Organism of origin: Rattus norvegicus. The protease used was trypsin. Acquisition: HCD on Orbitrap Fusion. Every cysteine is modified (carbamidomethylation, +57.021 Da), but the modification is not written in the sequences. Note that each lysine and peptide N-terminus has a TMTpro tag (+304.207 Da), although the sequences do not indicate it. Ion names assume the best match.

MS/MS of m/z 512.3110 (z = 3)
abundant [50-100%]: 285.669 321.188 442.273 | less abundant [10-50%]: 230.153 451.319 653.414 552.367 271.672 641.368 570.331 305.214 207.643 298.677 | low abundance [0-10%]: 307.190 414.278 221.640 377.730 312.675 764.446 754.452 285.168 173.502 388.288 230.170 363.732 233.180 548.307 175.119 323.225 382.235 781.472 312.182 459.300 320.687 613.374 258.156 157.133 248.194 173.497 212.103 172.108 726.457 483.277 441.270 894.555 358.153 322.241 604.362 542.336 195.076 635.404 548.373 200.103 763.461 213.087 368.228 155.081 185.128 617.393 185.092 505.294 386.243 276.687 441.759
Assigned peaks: y_1+ +K at 451.319, y_2+ +T at 552.367, y_2++ at 276.687, y_3+ +T at 653.414, y_4+ +Q at 781.472, y_5+ +L at 894.555, b_1+ +H at 442.273, b_1++ at 221.640, b_2+ +Q at 570.331, b_2++ at 285.669, b_3+ +A at 641.368, b_3++ at 321.188, b_4+ +L at 754.452, b_4++ at 377.730, b_5++ +Q at 441.759, y_3-H2O+ at 635.404, y_4-H2O+ at 763.461, y_4-NH3+ at 764.446, y_4-H2O++ at 382.235, b_3-H2O++ at 312.182, b_3-NH3++ at 312.675, b_6-H2O++ at 483.277, a_1+ at 414.278, a_2+ at 542.336, a_3+ at 613.374, a_4+ at 726.457, internal-AL-CO at 157.133, internal-QA-CO at 172.108, internal-AL at 185.128, internal-QA at 200.103, tag ion at 305.214
Suggested sequence: HQALQTTK
P(correct): 99%
Molecular formula: C55[13C]14H117N15[15N]4O19
Monoisotopic mass: 1533.9124 Da
Precursor mass error: -0.8 ppm
Matched intensity: 73%
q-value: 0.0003
Protein: C2 calcium-dependent domain containing 5 (C2cd5, A0ABK0LND7)
Location: 861-868
Precursor neutral mass: 1533.911 Da
Residues whose order the peaks leave open: none